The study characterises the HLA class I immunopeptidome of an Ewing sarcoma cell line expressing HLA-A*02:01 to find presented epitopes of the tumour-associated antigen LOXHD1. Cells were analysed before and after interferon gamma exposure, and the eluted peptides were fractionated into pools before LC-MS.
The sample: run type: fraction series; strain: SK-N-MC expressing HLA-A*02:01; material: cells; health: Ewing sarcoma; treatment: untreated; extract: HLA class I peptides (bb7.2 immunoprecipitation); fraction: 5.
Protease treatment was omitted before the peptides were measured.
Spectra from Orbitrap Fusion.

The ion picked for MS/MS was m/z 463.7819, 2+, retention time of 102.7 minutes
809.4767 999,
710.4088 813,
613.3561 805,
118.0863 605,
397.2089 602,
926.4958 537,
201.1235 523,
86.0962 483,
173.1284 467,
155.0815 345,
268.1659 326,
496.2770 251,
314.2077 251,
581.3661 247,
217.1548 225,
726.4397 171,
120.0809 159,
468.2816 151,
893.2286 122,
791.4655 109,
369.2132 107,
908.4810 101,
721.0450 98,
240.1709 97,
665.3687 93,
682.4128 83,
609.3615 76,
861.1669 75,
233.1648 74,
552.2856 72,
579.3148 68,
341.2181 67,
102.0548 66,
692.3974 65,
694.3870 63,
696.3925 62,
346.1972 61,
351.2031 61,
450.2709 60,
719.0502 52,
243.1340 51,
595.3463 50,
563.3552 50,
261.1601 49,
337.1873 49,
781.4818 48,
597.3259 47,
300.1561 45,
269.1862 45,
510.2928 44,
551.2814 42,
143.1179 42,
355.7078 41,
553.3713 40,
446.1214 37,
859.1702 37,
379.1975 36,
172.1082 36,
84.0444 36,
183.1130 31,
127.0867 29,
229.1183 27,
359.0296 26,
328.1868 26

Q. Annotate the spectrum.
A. 84.04 E-H2O immonium, 86.10 L/I immonium, 102.05 E immonium, 118.09 y1, 127.09 int. PG-CO, 155.08 int. PG, 173.13 a2, 183.11 b2-H2O, 201.12 b2, 217.15 y2, 229.12 int. EV, 243.13 int. LE, 268.17 int. LPG, 300.16 int. GLE, 314.21 b3, 328.19 y3-H2O, 346.20 y3, 397.21 int. PGLE, 450.27 b5-H2O, 468.28 b5, 496.28 int. PGLEV, 553.37 a6, 563.36 b6-H2O, 581.37 b6, 595.35 y6-H2O, 613.36 y6, 682.41 a7, 692.40 b7-H2O, 710.41 b7, 726.44 y7, 781.48 a8, 791.47 b8-H2O, 809.48 b8

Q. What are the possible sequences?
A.
1) SLLPGLEVV, probability 0.99

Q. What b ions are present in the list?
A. b2, b3, b5, b6, b7 and b8.

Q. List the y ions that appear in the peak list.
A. y1, y2, y3, y6 and y7.

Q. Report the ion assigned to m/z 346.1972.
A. At m/z 346.1972 the ion is y3, which denotes the last 3 residues (EVV), charge 1+.